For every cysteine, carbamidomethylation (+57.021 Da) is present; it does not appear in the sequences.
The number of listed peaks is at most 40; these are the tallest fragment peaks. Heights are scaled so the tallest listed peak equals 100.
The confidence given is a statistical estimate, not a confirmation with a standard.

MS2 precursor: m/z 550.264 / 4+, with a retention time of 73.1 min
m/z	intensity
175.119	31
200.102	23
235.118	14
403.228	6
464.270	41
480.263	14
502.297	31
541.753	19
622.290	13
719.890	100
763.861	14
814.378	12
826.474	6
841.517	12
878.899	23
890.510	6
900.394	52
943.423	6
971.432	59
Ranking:
1) AQIEETSSDYDREKLQ(+0.98)ER (80%)
2) another sequence or form (20%)
Neutral mass: 2197.027 Da
Annotated peaks: y1+ (175.119) | b2+ (200.102) | y7++ (480.263) | y12++ (763.861) | y13++ (814.378) | y14++ (878.899) | y15++ (943.423)

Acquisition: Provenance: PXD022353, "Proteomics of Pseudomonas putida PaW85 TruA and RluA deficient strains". Origin (species): Pseudomonas putida KT2440. Conditions of this sample: strain: PaW85 (KT2440 isogenic); material: whole cells; genotype: rluA deletion; medium: M9 glucose + casamino acids; time: mid-log phase. The enzyme used for digestion was trypsin. Which instrument? LTQ Orbitrap XL.